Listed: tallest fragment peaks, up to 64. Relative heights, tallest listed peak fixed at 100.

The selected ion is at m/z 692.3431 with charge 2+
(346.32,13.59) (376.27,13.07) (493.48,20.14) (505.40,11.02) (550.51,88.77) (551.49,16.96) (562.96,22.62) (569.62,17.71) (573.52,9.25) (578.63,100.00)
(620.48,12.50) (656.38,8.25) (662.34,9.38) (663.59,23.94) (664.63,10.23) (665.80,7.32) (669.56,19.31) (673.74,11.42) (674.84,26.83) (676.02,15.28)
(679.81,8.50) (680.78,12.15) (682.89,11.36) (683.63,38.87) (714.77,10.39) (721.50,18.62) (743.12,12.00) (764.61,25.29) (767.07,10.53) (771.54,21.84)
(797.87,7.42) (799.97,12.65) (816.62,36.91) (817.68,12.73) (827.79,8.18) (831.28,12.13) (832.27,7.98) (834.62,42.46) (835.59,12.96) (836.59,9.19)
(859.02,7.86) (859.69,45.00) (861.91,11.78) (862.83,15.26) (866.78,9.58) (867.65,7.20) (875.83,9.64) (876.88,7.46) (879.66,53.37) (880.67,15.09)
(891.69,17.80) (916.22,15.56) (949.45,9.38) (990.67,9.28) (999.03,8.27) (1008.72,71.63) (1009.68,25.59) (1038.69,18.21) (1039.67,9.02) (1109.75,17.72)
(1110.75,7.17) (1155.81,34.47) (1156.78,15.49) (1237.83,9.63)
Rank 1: DLFEDTLGFAGAK [confident, 99%]
Modifications: none
Molecular formula: C63H94N14O21
Intensity explained: 65%
Bond coverage: 10 of 12
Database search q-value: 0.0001
Protein's organism: Selaginella moellendorffii
Precursor neutral mass: 1382.672 Da
Stretches of unproven order: D1-L2, G11-A12
What each peak is:
- y4, 346.32
- b3, 376.27
- y5, 493.48
- b4, 505.40
- y6, 550.51
- y6 13C, 551.49
- y11++, 578.63
- b5, 620.48
- y7, 663.59
- y7 13C, 664.63
- parent-H2O++, 683.63
- b6, 721.50
- y8, 764.61
- b7-H2O, 816.62
- b7-H2O 13C, 817.68
- b7, 834.62
- b7 13C, 835.59
- y9, 879.66
- y9 13C, 880.67
- b8, 891.69
- y10-H2O, 990.67
- y10, 1008.72
- y10 13C, 1009.68
- b9, 1038.69
- b9 13C, 1039.67
- b10, 1109.75
- b10 13C, 1110.75
- y11, 1155.81
- y11 13C, 1156.78
- b12, 1237.83

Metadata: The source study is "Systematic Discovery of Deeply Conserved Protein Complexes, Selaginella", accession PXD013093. The material is from Selaginella moellendorffii. Experimental condition: run type: fraction series; material: green tissue; extract: native protein extract, size exclusion chromatography; fraction: SEC fraction 20. The proteins underwent trypsin digestion. These spectra were measured on Orbitrap Fusion Lumos. Fragment m/z values are accurate only to about 0.5.